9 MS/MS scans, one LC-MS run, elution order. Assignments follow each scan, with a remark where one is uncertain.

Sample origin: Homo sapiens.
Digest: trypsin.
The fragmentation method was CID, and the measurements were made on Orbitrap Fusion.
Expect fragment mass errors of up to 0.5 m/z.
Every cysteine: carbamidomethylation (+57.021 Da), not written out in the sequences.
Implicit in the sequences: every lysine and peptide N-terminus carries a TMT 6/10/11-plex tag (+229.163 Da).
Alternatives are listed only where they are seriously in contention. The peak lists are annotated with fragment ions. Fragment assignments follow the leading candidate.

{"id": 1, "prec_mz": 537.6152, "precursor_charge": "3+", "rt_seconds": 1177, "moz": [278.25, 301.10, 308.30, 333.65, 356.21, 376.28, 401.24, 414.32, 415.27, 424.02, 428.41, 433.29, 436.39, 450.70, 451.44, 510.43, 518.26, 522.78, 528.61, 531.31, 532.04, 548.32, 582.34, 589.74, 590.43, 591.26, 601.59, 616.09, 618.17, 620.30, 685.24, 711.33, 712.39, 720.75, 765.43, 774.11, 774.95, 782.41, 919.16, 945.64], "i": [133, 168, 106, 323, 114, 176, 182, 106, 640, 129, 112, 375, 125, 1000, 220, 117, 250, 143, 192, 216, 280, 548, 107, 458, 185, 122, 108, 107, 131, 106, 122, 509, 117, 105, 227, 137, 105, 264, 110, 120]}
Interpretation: unknown

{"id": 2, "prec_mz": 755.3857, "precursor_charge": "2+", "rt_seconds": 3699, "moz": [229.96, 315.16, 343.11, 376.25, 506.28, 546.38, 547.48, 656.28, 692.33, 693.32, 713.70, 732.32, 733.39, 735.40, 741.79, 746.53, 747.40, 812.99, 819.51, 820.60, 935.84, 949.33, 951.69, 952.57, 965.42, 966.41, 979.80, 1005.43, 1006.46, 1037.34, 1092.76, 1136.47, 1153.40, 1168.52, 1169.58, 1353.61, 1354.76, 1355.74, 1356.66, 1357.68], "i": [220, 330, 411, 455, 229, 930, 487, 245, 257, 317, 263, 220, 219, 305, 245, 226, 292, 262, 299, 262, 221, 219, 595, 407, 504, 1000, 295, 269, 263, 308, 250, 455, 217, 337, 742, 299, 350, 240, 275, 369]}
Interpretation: no confident match

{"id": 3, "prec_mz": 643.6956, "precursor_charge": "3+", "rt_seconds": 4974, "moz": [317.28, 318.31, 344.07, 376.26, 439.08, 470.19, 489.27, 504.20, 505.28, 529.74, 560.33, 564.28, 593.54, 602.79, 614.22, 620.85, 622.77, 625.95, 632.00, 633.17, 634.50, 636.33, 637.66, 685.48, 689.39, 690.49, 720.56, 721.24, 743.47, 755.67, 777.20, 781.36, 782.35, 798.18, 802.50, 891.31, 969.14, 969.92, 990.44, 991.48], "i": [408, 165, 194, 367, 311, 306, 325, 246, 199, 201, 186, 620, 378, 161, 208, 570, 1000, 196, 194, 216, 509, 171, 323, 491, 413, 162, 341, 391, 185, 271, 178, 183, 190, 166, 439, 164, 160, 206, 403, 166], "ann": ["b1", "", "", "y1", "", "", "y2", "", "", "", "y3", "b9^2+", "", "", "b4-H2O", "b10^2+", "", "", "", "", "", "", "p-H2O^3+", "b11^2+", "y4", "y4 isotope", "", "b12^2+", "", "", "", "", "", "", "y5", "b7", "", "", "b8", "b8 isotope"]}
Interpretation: SDAESTAVHLEALK - 95%
Calculated mass: 1928.0621 Da

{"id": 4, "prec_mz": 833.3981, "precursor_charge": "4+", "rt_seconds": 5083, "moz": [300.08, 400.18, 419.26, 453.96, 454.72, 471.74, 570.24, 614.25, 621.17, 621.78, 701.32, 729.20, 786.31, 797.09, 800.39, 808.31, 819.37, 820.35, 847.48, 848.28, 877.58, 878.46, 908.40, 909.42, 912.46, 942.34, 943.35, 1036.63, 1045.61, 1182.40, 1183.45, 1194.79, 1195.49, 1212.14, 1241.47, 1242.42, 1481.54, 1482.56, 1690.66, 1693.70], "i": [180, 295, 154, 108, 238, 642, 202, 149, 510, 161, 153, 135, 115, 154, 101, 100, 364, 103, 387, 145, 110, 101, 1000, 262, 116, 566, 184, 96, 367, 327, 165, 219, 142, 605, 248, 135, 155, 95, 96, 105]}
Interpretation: no peptide assigned

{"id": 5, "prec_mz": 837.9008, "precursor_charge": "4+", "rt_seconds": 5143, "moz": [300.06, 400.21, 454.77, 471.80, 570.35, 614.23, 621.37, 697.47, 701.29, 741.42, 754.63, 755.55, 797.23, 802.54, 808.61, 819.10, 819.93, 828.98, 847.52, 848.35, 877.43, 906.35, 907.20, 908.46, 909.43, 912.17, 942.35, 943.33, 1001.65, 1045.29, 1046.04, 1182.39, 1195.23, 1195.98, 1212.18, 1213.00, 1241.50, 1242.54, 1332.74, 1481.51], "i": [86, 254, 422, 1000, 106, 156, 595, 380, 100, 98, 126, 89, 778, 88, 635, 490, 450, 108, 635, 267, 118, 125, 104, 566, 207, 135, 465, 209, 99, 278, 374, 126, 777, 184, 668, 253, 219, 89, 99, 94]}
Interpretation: none found

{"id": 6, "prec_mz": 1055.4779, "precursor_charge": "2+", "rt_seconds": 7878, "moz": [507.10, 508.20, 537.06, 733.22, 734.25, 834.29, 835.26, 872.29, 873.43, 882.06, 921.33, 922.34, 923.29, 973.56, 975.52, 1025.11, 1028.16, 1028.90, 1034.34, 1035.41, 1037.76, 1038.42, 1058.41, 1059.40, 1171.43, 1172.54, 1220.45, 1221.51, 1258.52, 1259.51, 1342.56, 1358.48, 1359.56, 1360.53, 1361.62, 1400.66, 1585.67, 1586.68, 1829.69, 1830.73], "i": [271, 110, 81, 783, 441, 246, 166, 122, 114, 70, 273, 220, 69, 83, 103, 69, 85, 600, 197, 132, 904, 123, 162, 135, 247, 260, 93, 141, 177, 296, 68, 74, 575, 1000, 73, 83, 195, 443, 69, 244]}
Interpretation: no reliable match

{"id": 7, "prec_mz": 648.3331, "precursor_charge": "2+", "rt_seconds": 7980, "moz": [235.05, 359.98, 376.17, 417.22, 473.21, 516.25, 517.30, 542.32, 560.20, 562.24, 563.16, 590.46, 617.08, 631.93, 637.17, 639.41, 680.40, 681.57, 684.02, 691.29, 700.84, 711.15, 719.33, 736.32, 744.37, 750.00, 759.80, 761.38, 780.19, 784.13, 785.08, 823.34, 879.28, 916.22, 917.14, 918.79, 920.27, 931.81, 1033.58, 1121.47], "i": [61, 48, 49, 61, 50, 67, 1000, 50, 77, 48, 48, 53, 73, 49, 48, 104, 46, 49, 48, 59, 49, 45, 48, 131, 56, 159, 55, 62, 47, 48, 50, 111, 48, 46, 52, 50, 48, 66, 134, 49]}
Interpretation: none found

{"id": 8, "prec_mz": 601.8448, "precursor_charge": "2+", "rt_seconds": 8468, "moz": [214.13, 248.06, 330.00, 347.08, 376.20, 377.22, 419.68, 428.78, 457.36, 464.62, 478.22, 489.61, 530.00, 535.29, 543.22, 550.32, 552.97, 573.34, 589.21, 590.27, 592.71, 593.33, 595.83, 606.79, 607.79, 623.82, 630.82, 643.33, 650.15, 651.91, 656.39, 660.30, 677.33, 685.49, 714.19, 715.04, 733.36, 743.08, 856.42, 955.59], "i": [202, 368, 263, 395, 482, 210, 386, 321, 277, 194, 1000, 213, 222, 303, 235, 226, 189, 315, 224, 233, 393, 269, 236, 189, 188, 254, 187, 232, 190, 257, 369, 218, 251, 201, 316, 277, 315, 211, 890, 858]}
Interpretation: unassigned

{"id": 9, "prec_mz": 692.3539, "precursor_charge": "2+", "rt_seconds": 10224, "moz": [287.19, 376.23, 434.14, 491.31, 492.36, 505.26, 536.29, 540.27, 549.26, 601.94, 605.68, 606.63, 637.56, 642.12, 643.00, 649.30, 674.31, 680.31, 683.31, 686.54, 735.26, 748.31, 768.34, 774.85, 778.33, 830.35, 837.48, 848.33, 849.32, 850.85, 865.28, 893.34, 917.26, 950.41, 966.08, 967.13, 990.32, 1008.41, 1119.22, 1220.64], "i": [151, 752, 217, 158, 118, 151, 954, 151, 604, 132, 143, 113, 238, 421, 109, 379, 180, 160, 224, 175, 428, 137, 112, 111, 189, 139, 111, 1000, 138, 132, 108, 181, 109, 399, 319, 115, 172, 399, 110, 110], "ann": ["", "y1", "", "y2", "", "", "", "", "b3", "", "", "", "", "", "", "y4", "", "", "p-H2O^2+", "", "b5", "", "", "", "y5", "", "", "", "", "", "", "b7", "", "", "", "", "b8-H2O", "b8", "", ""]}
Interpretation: MMGGESADK - 80%